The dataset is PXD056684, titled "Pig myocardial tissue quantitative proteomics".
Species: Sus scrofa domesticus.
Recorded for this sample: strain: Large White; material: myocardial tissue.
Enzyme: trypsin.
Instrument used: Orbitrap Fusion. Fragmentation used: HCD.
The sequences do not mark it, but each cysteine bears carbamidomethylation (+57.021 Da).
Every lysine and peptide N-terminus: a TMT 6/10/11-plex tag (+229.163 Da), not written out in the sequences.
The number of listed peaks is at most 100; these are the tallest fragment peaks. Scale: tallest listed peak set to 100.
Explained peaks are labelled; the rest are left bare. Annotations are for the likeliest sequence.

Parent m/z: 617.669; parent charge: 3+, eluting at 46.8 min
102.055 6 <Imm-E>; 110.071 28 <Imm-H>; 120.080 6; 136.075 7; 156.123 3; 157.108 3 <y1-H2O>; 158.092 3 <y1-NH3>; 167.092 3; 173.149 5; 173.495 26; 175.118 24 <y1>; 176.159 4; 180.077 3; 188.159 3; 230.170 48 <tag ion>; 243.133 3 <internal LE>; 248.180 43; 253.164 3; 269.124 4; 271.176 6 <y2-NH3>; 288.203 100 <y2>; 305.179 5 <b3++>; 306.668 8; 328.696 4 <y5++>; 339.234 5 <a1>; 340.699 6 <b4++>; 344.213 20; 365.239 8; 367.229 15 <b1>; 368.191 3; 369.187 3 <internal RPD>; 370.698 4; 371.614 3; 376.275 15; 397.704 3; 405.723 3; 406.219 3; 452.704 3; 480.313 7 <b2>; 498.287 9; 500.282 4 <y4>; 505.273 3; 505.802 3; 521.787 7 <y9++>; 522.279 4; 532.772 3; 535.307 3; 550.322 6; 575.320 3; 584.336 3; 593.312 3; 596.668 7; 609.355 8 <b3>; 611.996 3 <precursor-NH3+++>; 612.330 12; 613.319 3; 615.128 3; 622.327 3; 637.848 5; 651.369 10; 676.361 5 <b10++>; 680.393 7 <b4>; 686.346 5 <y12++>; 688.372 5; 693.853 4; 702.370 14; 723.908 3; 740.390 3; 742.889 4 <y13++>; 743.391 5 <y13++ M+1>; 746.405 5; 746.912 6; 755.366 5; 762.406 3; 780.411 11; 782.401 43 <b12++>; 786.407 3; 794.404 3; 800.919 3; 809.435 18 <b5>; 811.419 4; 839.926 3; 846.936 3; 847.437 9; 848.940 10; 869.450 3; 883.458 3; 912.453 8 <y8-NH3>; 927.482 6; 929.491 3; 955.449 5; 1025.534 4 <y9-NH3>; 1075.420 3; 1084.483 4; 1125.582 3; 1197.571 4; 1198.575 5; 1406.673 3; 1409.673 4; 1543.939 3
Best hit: HLEAELGSERPDLR
Assignment confidence: 99%
Matched intensity: 48%; Bond coverage: 9 of 13; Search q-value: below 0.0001; Observed mass: 1849.985 Da; Stretches of unproven order: L6-E9, P11-D12